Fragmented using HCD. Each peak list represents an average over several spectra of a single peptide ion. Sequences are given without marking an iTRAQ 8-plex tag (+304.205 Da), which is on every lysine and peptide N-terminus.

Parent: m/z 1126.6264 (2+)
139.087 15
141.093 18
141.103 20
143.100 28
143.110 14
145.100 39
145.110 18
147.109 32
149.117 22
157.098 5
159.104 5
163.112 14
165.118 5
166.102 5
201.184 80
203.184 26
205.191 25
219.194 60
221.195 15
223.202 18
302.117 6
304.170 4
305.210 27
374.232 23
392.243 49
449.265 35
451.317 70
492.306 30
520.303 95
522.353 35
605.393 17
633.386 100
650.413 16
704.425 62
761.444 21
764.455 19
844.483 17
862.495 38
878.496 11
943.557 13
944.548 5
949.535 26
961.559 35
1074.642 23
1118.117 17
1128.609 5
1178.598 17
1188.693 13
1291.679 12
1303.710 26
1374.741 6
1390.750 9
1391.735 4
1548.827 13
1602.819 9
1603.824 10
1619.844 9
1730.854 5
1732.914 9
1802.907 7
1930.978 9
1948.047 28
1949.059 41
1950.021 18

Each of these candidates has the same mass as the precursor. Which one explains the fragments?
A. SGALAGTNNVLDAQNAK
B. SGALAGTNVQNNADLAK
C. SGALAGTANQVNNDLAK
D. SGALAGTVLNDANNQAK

D. The b and y ions that match come to 15 for A, 14 for B, 14 for C and 24 for D.

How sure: 0.99
Annotation:
305.210: whole tag
392.243: b1
449.265: b2
451.317: y1
492.306: a3
520.303: b3
522.353: y2
605.393: a4
633.386: b4
650.413: y3
704.425: b5
761.444: b6
764.455: y4
844.483: b7-H2O
862.495: b7
878.496: y5
943.557: b8-H2O
944.548: b8-H2O+i
949.535: y6
961.559: b8
1074.642: b9
1118.117: precursor-NH3^2
1178.598: y8
1188.693: b10
1291.679: y9
1303.710: b11
1374.741: b12
1390.750: y10
1391.735: y10+i
1548.827: y12
1602.819: b14
1603.824: b14+i
1619.844: y13